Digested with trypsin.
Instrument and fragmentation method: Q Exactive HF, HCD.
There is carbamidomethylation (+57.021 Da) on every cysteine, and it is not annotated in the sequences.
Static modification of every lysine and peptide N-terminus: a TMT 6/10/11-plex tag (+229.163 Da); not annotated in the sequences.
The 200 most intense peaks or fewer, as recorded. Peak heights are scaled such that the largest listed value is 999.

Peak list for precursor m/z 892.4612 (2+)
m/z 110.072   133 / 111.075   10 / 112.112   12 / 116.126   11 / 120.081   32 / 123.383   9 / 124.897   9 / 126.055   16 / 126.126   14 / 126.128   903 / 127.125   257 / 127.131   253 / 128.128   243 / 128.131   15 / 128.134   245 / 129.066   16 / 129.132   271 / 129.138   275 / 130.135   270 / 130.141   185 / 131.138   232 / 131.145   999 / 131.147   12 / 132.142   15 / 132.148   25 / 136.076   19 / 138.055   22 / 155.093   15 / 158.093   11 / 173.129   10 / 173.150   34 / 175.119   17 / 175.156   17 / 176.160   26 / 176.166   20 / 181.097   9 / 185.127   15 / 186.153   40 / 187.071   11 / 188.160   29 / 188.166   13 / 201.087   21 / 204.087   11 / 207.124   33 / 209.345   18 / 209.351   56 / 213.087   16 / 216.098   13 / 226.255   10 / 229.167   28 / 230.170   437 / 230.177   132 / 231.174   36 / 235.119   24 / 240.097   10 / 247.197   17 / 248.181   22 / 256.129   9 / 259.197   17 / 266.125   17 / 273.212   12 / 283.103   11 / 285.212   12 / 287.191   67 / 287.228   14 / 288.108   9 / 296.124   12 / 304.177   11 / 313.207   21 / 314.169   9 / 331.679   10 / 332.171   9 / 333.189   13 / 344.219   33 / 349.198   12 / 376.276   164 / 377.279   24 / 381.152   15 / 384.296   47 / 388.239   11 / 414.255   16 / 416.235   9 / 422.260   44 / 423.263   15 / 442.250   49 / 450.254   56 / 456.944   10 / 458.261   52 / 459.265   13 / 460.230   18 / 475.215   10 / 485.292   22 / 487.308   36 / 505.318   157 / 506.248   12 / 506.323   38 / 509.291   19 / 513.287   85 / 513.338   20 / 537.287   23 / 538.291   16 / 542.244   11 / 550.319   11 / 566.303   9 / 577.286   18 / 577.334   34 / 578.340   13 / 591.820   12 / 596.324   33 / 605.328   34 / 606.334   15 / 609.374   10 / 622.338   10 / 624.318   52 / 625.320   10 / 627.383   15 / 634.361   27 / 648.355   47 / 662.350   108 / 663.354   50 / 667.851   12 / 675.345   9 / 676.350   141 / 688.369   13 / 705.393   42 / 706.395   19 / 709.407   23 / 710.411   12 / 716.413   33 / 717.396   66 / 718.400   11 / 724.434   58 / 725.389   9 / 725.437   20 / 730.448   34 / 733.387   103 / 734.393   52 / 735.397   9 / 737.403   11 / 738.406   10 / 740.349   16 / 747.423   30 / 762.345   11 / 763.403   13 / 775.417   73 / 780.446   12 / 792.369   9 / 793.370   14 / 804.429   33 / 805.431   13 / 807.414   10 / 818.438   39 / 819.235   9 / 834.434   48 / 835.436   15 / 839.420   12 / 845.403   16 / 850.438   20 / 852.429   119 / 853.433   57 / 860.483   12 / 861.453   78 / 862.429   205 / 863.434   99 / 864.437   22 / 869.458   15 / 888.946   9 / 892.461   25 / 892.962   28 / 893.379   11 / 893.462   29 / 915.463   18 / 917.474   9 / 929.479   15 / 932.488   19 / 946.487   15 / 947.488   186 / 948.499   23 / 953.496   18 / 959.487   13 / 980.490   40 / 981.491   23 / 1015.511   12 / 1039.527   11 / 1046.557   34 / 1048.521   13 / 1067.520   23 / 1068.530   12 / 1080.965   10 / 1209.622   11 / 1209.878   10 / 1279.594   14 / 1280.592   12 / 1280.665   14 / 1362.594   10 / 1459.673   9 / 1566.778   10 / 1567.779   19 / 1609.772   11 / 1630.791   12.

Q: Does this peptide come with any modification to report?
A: Negative.

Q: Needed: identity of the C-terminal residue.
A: Lysine [K].

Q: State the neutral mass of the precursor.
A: The m/z less the proton mass (1.00728), all multiplied by 2, is 1782.908 Da.

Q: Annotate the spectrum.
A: 376.28 = y1 | 505.32 = y2 | 717.40 = y4 | 804.43 = y5 | 932.49 = y6 | 287.19 = b1 | 450.25 = b2 | 537.29 = b3 | 624.32 = b4 | 737.40 = b5 | 852.43 = b6 | 980.49 = b7 | 1067.52 = b8 | 1279.59 = b10 | 487.31 = y2-H2O | 915.46 = y6-NH3 | 259.20 = a1 | 422.26 = a2 | 509.29 = a3 | 596.32 = a4 | 709.41 = a5 | 1039.53 = a8 | 892.46 = prec^2 | 136.08 = imm. Y | 230.17 = whole tag | 126.13 = reporter ion | 126.13 = reporter ion | 127.13 = reporter ion | 127.13 = reporter ion | 128.13 = reporter ion | 128.13 = reporter ion | 128.13 = reporter ion | 129.13 = reporter ion | 129.14 = reporter ion | 130.14 = reporter ion | 130.14 = reporter ion | 131.14 = reporter ion | 131.15 = reporter ion | 131.15 = reporter ion | 132.14 = reporter ion 13C | 132.15 = reporter ion 13C | 231.17 = whole tag 13C | 377.28 = y1 13C | 423.26 = a2 13C | 506.32 = y2 13C | 538.29 = b3 13C | 625.32 = b4 13C | 710.41 = a5 13C | 718.40 = y4 13C | 738.41 = b5 13C | 805.43 = y5 13C | 853.43 = b6 13C | 892.96 = prec^2 13C | 893.46 = prec^2 13C2 | 981.49 = b7 13C | 1068.53 = b8 13C | 1280.59 = b10 13C

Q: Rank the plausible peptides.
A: GYSSLDQSPDEK
ID confidence: 0.99
Lower-ranked matches: none found

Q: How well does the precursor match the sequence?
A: The calculated m/z is 892.4594, so the error is +2.1 ppm.